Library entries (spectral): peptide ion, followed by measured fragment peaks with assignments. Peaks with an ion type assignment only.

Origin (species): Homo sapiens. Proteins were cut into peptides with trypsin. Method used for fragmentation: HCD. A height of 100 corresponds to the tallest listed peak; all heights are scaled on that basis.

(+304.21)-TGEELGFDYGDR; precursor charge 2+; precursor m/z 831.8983
1257.533   9 "y11"
1153.568   13 "b8"
1071.469   9 "y9"
1038.543   3 "b7"
942.429   14 "y8"
891.473   9 "b6"
834.453   7 "b5"
829.345   9 "y7"
822.890   3 "precursor-H2O++"
721.368   18 "b4"
625.255   5 "y5"
608.229   5 "y5-NH3"
592.326   7 "b3"
510.229   100 "y4"
493.202   8 "y4-NH3"
406.263   8 "b1"
347.167   5 "y3"
330.140   6 "y3-NH3"
320.124   4 "GFD internal"
305.215   4 "whole tag"
273.119   5 "y2-NH3"
175.119   49 "y1"
158.092   8 "y1-NH3"
136.075   9 "imm(Y)"
120.081   6 "imm(F)"
112.088   4 "imm(R-NH3)"
Confidence: confident, 99%

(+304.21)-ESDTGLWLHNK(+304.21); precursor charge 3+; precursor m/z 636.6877
1206.630   13 "b8"
1093.545   23 "b7"
1065.556   9 "a7"
1001.582   5 "y5"
907.469   83 "b6"
879.474   26 "a6"
815.504   12 "y4"
794.384   64 "b5"
776.379   5 "b5-H2O"
737.364   10 "b4"
702.422   46 "y3"
565.363   72 "y2"
548.340   5 "y2-NH3"
521.292   4 "b2"
451.321   38 "y1"
434.258   10 "b1"
408.259   6 "y4++"
351.715   32 "y3++"
305.216   13 "whole tag"
252.108   9 "HN internal"
251.150   7 "LH internal"
159.091   100 "imm(W)"
110.071   74 "imm(H)"
Confidence: confident, 99%

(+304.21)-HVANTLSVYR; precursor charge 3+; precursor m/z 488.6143
923.490   20 "y8"
906.465   7 "y8-NH3"
905.480   3 "y8-H2O"
852.455   20 "y7"
835.431   6 "y7-NH3"
834.446   4 "y7-H2O"
738.412   14 "y6"
637.365   19 "y5"
612.379   7 "b3"
541.341   10 "b2"
524.281   41 "y4"
442.273   100 "b1"
437.250   6 "y3"
414.278   22 "a1"
414.240   4 "b5++"
405.234   8 "b5-H2O++"
363.714   10 "b4++"
338.183   5 "y2"
321.155   13 "y2-NH3"
306.694   13 "b3++"
305.215   10 "whole tag"
271.175   25 "b2++"
221.641   39 "b1++"
216.098   4 "NT internal"
186.087   3 "AN internal"
175.119   19 "y1"
158.092   7 "y1-NH3"
136.075   10 "imm(Y)"
112.087   4 "imm(R-NH3)"
110.071   13 "imm(H)"
Confidence: confident, 99%

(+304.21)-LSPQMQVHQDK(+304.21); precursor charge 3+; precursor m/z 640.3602
1088.609   25 "b7"
989.541   43 "b6"
930.535   11 "y5"
861.483   31 "b5"
831.464   46 "y4"
730.442   84 "b4"
694.406   56 "y3"
677.381   17 "y3-NH3"
566.348   53 "y2"
505.331   73 "b2"
487.321   11 "b2-H2O"
451.321   58 "y1"
418.300   53 "b1"
416.236   21 "y4++"
390.305   16 "a1"
305.215   30 "whole tag"
266.124   13 "HQ internal"
226.118   22 "PQ internal"
110.071   100 "imm(H)"
Confidence: confident, 99%

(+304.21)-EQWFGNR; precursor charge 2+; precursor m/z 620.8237
807.389   87 "y6"
790.366   17 "y6-NH3"
748.397   55 "b3"
720.401   27 "a3"
679.330   26 "y5"
662.303   17 "y5-NH3"
562.318   81 "b2"
493.251   32 "y4"
476.225   23 "y4-NH3"
434.259   52 "b1"
346.183   22 "y3"
329.158   26 "y3-NH3"
272.136   25 "y2-NH3"
175.119   100 "y1"
159.092   54 "imm(W)"
158.093   28 "y1-NH3"
120.081   71 "imm(F)"
112.087   28 "imm(R-NH3)"
Confidence: confident, 99%